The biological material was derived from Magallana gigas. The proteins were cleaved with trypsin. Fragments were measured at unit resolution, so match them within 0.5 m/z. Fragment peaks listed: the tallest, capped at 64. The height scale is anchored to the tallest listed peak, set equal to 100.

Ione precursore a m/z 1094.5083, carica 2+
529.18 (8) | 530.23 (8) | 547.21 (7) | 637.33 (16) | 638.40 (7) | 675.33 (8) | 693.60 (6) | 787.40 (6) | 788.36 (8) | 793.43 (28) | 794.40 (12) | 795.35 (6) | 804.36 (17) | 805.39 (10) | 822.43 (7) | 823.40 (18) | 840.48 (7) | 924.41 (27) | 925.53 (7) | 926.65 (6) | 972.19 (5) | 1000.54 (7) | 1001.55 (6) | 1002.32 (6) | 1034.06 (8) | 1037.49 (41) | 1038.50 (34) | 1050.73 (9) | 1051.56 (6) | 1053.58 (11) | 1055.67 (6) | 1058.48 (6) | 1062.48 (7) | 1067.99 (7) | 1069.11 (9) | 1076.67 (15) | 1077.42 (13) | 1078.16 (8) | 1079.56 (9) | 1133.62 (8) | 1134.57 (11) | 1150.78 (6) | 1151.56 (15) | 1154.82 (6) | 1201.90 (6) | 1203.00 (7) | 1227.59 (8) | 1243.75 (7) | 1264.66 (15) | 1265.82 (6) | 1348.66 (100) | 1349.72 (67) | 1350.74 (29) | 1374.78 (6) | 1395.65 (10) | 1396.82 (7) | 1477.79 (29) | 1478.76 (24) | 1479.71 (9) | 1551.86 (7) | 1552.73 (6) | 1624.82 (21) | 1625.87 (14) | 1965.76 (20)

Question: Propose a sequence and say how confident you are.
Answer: STGGNFFEPTILMGVTDDMR (99%)

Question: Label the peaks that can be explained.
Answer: y5 = 637.33, y7 = 793.43, y8 = 924.41, y9 = 1037.49, y12 = 1348.66, y13 = 1477.79, y14 = 1624.82, y17^2+ = 972.19, y18^2+ = 1000.54, b8 = 840.48, b11 = 1151.56, b12 = 1264.66, b13 = 1395.65, b15 = 1551.86, b6-17 = 547.21, b8-18 = 822.43, b8-17 = 823.40, b11-17 = 1134.57, y5 iso1 = 638.40, y7 iso1 = 794.40, y8 iso1 = 925.53, b12 iso1 = 1265.82, y12 iso1 = 1349.72, b13 iso1 = 1396.82, y13 iso1 = 1478.76, b15 iso1 = 1552.73, y14 iso1 = 1625.87

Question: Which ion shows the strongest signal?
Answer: m/z 1348.66 is assigned as y12, that is, the last 12 residues (PTILMGVTDDMR), charge 1+.

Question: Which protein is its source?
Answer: Succinate-semialdehyde dehydrogenase, mitochondrial (CGI_10008392, K1PV02), residues 398 to 417.

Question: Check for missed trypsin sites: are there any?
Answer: No.